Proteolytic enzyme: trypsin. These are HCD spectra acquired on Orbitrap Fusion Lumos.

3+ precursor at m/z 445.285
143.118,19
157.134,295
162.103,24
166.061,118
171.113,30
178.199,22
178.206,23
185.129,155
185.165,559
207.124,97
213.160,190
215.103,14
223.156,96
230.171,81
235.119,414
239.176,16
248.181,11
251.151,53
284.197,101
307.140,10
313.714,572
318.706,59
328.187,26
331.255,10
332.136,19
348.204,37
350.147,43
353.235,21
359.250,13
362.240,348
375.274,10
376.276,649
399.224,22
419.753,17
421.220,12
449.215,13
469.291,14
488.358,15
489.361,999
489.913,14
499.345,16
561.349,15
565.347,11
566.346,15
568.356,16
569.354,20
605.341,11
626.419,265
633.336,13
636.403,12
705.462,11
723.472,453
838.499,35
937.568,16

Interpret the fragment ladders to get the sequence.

Given a precursor m/z of 445.285 and a charge of 3+, the neutral mass equals 1332.833 Da.

We read the y series from the C-terminus, starting from water plus a proton (19.018):
y1 376.276: +357.258 = K(+229.16)
y2 489.361: +113.085 = L/I
y3 626.419: +137.058 = H
y4 723.472: +97.053 = P
y5 838.499: +115.027 = D
y6 937.568: +99.069 = V
Delta (MH+ - last y): 396.27 = residues left unassigned

We read the b series from the N-terminus, starting from a proton (1.007):
b2 213.160: +212.153 = a gap consistent with L/I + V
b3 284.197: +71.037 = A

The complement of y 937.568 lies 113.08 from b 284.197: L/I

Sequence with mass gaps: <212.153>ALVDPHLK(+229.16). Each L may be isoleucine.

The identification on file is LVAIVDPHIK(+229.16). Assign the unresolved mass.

212.153: LV, 212.152 by calculation
The whole peptide comes to 1332.833 Da, against 1332.833 measured.

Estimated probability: 99%
Fragment matches: 489.361 y2, 376.276 y1, 313.714 y3^2, 185.165 a2, 723.472 y4, 235.119 internal-PH, 362.240 y4^2, 157.134 internal-AI-CO, 626.419 y3, 213.160 b2, 185.129 internal-AI, 284.197 b3, 207.124 internal-PH-CO, 223.156 internal-HI-CO, 230.171 tag ion, 251.151 internal-HI, 350.147 internal-DPH, 348.204 internal-PHI, 838.499 y5, 171.113 internal-VA, 328.187 internal-IVD, 399.224 internal-AIVD, 143.118 internal-VA-CO, 419.753 y5^2, 937.568 y6, 561.349 y8^2, 469.291 y6^2, 215.103 internal-VD, 449.215 internal-VDPH, 359.250 y1-NH3, 705.462 y4-H2O